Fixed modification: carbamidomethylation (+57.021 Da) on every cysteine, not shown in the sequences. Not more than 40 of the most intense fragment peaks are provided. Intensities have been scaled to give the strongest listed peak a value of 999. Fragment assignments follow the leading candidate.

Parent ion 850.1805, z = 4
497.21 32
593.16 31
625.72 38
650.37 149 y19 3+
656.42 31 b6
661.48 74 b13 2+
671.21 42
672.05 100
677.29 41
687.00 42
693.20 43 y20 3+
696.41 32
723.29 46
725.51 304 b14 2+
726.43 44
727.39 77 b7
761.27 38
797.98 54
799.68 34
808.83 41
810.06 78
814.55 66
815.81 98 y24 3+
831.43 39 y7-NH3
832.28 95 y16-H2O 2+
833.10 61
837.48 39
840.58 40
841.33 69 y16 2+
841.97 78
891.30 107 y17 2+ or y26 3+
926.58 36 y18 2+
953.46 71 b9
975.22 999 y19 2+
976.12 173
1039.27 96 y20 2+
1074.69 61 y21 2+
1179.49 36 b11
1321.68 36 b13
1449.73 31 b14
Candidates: {"KVEVEAAPEPEAAQPAVPAAEPEAPAKDVTEEK": "strong"}
PTMs: none
Formula: C148H237N37O54
Calculated mass: 3396.6937 Da
Precursor error: -0.2 ppm
Intensity explained: 68%
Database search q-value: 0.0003
Observed mass: 3396.693 Da
Order not shown by the fragments: K1-A6, P8-E9, P10-E11, A16-V17, P18-K33

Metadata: Protease used: trypsin. How were the ions fragmented? By CID. The fragment scans are low resolution (about ±0.5 m/z).